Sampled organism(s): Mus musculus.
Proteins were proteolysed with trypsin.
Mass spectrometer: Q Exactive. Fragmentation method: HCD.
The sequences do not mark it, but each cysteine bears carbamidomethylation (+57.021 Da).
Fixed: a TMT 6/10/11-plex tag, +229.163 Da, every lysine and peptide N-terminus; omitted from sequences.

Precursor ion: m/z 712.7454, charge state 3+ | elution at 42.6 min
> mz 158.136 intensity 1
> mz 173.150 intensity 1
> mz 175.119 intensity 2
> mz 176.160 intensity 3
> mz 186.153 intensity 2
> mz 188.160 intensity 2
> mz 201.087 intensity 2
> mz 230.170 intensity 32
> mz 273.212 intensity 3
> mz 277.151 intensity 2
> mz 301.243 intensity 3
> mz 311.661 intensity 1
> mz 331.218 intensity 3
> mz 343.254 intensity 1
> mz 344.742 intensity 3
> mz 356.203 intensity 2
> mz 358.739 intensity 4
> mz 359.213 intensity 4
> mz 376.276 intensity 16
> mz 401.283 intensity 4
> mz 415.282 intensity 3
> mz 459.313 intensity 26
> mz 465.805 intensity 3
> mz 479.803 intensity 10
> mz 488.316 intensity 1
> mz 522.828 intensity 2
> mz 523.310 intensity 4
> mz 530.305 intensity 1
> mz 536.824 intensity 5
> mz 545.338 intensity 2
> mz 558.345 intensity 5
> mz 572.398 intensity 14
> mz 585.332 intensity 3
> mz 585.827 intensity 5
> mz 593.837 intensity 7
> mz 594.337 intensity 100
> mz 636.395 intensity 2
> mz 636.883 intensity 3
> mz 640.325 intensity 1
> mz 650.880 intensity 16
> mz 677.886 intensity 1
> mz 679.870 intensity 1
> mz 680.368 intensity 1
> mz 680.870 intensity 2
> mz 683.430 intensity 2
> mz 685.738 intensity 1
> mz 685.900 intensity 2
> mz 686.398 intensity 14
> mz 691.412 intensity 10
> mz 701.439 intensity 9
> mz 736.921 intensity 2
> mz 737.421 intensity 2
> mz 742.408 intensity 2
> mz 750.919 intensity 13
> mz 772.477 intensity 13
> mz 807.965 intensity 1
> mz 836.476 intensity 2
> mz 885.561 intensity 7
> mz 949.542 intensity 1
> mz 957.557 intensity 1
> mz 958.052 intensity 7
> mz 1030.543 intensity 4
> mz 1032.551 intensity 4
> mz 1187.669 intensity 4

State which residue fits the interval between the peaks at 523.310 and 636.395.
The gap is 113.085, which matches leucine or isoleucine (L/I), residue mass 113.084.

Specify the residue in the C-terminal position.
K = lysine.

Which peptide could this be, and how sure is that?
EKLENDIAEIM[Oxidation]K 99%

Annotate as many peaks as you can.
y1 (376.276), y2 (523.310), y3 (636.395), y5 (836.476), b1 (359.213), b2++ (358.739), b3++ (415.282), b4++ (479.803), b5++ (536.824), b6 (1187.669), b6++ (594.337), b7++ (650.880), b8++ (686.398), b9++ (750.919), y2-CH4SO (459.313), y3-CH4SO (572.398), y4-CH4SO (701.439), y5-CH4SO (772.477), y6-CH4SO (885.561), b6-H2O++ (585.332), b6-NH3++ (585.827), b8-NH3++ (677.886), b9-NH3++ (742.408), a1 (331.218), precursor-CH4SO+++ (691.412), internal-AE (201.087), intact tag (230.170)